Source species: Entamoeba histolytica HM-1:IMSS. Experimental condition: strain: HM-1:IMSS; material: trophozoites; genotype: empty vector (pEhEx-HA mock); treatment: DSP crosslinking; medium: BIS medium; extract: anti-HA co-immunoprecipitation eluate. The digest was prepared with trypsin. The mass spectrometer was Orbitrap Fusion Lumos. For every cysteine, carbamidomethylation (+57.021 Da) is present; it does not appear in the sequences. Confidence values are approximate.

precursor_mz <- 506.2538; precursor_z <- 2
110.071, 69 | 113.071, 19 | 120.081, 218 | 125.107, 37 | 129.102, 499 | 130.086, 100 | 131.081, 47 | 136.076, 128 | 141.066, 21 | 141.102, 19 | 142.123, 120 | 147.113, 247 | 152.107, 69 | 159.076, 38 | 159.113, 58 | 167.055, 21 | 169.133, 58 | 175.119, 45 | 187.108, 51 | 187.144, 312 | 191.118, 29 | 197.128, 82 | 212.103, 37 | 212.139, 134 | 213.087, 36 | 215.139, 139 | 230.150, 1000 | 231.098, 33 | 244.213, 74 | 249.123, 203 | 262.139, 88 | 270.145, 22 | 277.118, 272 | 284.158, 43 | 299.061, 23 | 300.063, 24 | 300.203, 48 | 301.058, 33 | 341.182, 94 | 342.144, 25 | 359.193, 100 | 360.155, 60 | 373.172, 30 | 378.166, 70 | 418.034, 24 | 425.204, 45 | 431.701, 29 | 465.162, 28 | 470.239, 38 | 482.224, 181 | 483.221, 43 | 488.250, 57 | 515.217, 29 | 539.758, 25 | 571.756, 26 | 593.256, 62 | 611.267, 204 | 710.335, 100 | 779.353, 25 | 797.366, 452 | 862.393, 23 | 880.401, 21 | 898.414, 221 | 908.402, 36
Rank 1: LTSVEGYDK, 99%
Modified residues: none
Elemental formula: C44H70N10O17
Precursor error: +1.0 ppm
Explained intensity: 46%
Protein match: Ral GTPase-activating protein subunit alpha/beta N-terminal domain-containing protein (EHI_166480, C4M7F4)
Taxon: Entamoeba histolytica
Order taken from the database: none
Ions assigned: 129.102 [y1-H2O], 797.366 [y7], 187.144 [a2], 147.113 [y1], 898.414 [y8], 611.267 [y5], 482.224 [y4], 215.139 [b2], 136.076 [Y immonium], 130.086 [y1-NH3], 710.335 [y6], 262.139 [y2], 197.128 [b2-H2O], 593.256 [y5-H2O], 425.204 [y3], 284.158 [b3-H2O], 373.172 [internal SVEG], 465.162 [internal EGYD], 779.353 [y7-H2O], 880.401 [y8-H2O]